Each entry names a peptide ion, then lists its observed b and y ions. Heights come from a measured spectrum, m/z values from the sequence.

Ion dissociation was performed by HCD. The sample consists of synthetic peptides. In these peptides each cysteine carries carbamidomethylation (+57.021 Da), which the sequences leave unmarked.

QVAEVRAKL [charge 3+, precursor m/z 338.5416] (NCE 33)
132.10; 50% [y1]
260.20; 8% [y2]
293.71; 25% [y5++]
331.23; 8% [y3]
358.23; 18% [y6++]
377.71; 18% [b7++]
393.75; 35% [y7++]
441.76; 25% [b8++]
487.34; 30% [y4]
586.40; 100% [y5]
715.45; 62% [y6]
786.48; 27% [y7]

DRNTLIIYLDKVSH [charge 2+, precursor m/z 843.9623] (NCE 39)
156.08; 100% [y1]
243.11; 72% [y2]
272.14; 7% [b2]
342.18; 11% [y3]
386.18; 4% [b3]
413.74; 2% [b7++]
470.27; 4% [y4]
487.23; 4% [b4]
585.30; 4% [y5]
600.31; 14% [b5]
713.39; 36% [b6]
722.91; 6% [b12++]
826.48; 34% [b7]
989.54; 24% [b8]
1102.63; 18% [b9]
1217.65; 53% [b10]
1345.75; 18% [b11]
1444.82; 3% [b12]

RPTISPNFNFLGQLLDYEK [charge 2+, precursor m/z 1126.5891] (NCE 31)
147.11; 26% [y1]
254.16; 10% [b2]
276.16; 29% [y2]
439.22; 100% [y3]
468.29; 18% [b4]
514.27; 11% [b9++]
554.25; 70% [y4]
555.32; 29% [b5]
587.80; 33% [b10++]
644.35; 13% [b11++]
667.33; 41% [y5]
672.86; 8% [b12++]
736.89; 21% [b13++]
766.42; 13% [b7]
780.41; 27% [y6]
793.43; 26% [b14++]
849.97; 6% [b15++]
907.48; 13% [b16++]
908.47; 13% [y7]
913.49; 16% [b8]
965.49; 29% [y8]
989.02; 5% [b17++]
1027.53; 24% [b9]
1053.54; 5% [b18++]
1078.58; 12% [y9]
1174.60; 29% [b10]
1225.65; 5% [y10]
1287.68; 38% [b11]
1339.69; 4% [y11]
1344.71; 13% [b12]
1472.76; 16% [b13]
1585.85; 9% [b14]
1698.93; 10% [b15]
1813.96; 9% [b16]

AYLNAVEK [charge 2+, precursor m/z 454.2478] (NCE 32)
147.11; 9% [y1]
235.11; 35% [b2]
276.16; 25% [y2]
337.20; 1% [y6++]
375.22; 16% [y3]
418.73; 2% [y7++]
446.26; 19% [y4]
462.23; 3% [b4]
560.30; 46% [y5]
673.39; 100% [y6]
836.45; 11% [y7]

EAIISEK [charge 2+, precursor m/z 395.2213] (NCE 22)
147.11; 7% [y1]
201.09; 7% [b2]
238.64; 2% [y4++]
276.16; 4% [y2]
314.17; 2% [b3]
363.19; 100% [y3]
476.27; 61% [y4]
589.36; 25% [y5]
660.39; 2% [y6]